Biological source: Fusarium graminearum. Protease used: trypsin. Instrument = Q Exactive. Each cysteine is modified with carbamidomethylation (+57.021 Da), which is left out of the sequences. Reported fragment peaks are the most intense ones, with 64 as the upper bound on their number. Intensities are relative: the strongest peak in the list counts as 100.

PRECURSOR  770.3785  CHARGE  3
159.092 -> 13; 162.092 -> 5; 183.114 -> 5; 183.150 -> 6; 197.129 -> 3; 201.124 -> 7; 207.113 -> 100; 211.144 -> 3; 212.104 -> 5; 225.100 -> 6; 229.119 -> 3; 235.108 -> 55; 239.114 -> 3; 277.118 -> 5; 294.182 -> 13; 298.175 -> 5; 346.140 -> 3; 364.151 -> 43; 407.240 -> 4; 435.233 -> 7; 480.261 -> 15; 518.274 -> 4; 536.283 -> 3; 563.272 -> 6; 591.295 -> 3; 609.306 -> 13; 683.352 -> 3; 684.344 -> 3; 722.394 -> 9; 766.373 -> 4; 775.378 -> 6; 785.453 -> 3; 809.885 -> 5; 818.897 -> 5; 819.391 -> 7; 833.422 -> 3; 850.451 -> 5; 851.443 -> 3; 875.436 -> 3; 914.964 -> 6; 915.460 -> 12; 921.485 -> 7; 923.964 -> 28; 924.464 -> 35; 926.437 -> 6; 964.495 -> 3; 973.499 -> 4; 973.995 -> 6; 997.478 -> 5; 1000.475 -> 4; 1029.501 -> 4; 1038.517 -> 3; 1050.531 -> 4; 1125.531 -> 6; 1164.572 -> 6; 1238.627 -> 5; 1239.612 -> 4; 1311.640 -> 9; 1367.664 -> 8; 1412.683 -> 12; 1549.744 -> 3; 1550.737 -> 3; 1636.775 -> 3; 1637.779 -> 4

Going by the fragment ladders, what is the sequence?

Precursor m/z 770.3785 at 3+ works out to 2308.114 Da neutral mass.

y series, read from the C-terminus, starting from water plus a proton (19.018):
y2 294.182: +275.164 = perhaps F + K (order unknown)
y3 480.261: +186.079 = W
y4 609.306: +129.045 = E
y5 722.394: +113.088 = L/I
y6 850.451: +128.057 = Q
y7 921.485: +71.034 = A
y8 1050.531: +129.046 = E
y9 1164.572: +114.041 = N
y10 1311.640: +147.068 = F
y11 1412.683: +101.043 = T
y12 1549.744: +137.061 = H
y13 1636.775: +87.031 = S
From the last y ion up to MH+: 672.35 = a gap, not read here

Take a proton (1.007) as the start and read the b series from the N-terminus:
b2 235.108: +234.101 = perhaps A + Y, or F + S, or H + P (order unknown)
b3 364.151: +129.043 = E

From b 364.151, y 1636.775 and the neutral mass: 309.20 = a gap, not read here

Putting the steps together: [234.101 Da]E[309.20 Da]SHTFNEAQLEW[275.164 Da]. This is not a full sequence. Each L may be isoleucine.

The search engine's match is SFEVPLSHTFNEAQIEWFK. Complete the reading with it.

234.101 Da is SF, whose residues add up to 234.100.
309.20 Da is VPL, whose residues add up to 309.205.
275.164 Da is FK, whose residues add up to 275.163.
The peptide's calculated mass is 2308.116 Da.

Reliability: near certain
Peak assignments:
159.092 → imm(W)
183.114 → int LS-H2O
183.150 → int PL-CO
197.129 → int VP
201.124 → int LS
207.113 → a2
211.144 → int PL
225.100 → int SH
229.119 → int EV
235.108 → b2
239.114 → int HT
277.118 → int FE
294.182 → y2
298.175 → int PLS
346.140 → b3-H2O
364.151 → b3
435.233 → int PLSH
480.261 → y3
536.283 → int PLSHT
591.295 → y4-H2O
609.306 → y4
683.352 → int PLSHTF
722.394 → y5
766.373 → y12-H2O²⁺
775.378 → y12²⁺
809.885 → y13-H2O²⁺
818.897 → y13²⁺
819.391 → y13²⁺ iso1
833.422 → y6-NH3
850.451 → y6
875.436 → y14²⁺
914.964 → y15-H2O²⁺
915.460 → y15-H2O²⁺ iso1
921.485 → y7
923.964 → y15²⁺
924.464 → y15²⁺ iso1
964.495 → y16-H2O²⁺
973.499 → y16²⁺
973.995 → y16²⁺ iso1
1029.501 → y17-NH3²⁺
1050.531 → y8
1164.572 → y9
1311.640 → y10
1412.683 → y11
1549.744 → y12
1550.737 → y12 iso1
1636.775 → y13
1637.779 → y13 iso1